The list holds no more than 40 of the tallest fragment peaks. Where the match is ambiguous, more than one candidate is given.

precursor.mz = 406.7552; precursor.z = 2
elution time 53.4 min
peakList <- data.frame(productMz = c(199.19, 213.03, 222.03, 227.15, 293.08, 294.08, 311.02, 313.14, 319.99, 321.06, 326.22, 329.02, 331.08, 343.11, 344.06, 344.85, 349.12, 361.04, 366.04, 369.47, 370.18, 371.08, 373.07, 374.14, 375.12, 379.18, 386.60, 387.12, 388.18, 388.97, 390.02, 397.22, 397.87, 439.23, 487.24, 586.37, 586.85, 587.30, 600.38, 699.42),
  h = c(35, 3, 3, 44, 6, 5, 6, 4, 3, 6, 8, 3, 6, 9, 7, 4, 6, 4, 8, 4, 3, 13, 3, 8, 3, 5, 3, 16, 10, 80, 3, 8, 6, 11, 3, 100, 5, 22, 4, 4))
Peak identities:
| m/z | ion |
|---|---|
| 213.03 | y2 |
| 326.22 | y3 |
| 439.23 | y4 |
| 586.37 | y5 |
| 699.42 | y6 |
| 227.15 | b2 |
| 374.14 | b3 |
| 487.24 | b4 |
| 600.38 | b5 |
| 199.19 | a2 |
Shortlist:
1. LLFILGH: very high, 98%
PTMs: none
Elemental formula: C41H65N9O8
Calculated mass: 811.4956 Da
Share of listed intensity explained: 46%
Bonds covered: 5 of 6
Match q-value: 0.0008
Protein: Odorant-binding protein 1a (Obp1a, Q9D3H2)
Protein positions: 121-127
Taxon: Mus musculus
Cleavage: one end was not made by the enzyme
Residues the ladder does not order: G6-H7

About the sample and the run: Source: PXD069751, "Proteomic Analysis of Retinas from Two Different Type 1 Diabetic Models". The sample material stems from Mus musculus. The sample: material: retina. The digestion used trypsin. Mass spectrometer Orbitrap Eclipse, fragmentation CID. Fragments were measured at unit resolution, so match them within 0.5 m/z.